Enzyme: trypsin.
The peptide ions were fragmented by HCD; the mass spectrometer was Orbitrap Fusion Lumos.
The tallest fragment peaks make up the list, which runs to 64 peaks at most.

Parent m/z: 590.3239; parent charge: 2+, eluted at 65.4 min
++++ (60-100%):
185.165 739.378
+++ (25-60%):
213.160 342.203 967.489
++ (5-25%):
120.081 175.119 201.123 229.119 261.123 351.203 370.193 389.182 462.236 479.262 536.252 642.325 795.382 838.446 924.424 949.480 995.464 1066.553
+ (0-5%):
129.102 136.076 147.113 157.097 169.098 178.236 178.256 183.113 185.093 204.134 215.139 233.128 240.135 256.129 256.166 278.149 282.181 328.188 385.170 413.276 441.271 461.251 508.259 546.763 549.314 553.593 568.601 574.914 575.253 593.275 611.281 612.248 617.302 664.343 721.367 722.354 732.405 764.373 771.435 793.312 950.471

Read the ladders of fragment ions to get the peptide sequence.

The 2+ precursor at m/z 590.3239 corresponds to a neutral mass of 1178.633 Da.

y series, C-terminal end first, starting from the mass of water plus a proton (19.018):
y1 147.113: +128.095 = K
y2 204.134: +57.021 = G
y3 351.203: +147.069 = F
y4 479.262: +128.059 = Q
y5 642.325: +163.063 = Y
y6 739.378: +97.053 = P
y7 838.446: +99.068 = V
y8 967.489: +129.043 = E
y9 1066.553: +99.064 = V
What is left from the last y ion to MH+: 113.09 = L/I

We read the b series from the N-terminus, starting from a proton (1.007):
b2 213.160: +212.153 = a gap consistent with L/I + V
b3 342.203: +129.043 = E
b4 441.271: +99.068 = V

Match: LVEVPYQFGK, calculated mass 1178.634 Da. The ladders do not distinguish L from I.

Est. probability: 99%
Marked peaks:
| m/z | ion |
|---|---|
| 147.11 | y1 |
| 204.13 | y2 |
| 351.20 | y3 |
| 479.26 | y4 |
| 642.33 | y5 |
| 739.38 | y6 |
| 370.19 | y6^2 |
| 838.45 | y7 |
| 967.49 | y8 |
| 1066.55 | y9 |
| 213.16 | b2 |
| 342.20 | b3 |
| 441.27 | b4 |
| 129.10 | y1-H2O |
| 461.25 | y4-H2O |
| 462.24 | y4-NH3 |
| 722.35 | y6-NH3 |
| 949.48 | y8-H2O |
| 950.47 | y8-NH3 |
| 185.17 | a2 |
| 413.28 | a4 |
| 201.12 | VE-CO internal |
| 229.12 | VE internal |
| 233.13 | PY-CO internal |
| 261.12 | PY internal |
| 328.19 | VEV internal |
| 389.18 | PYQ internal |
| 536.25 | PYQF internal |
| 593.28 | PYQFG internal |
| 120.08 | imm F |
| 136.08 | imm Y |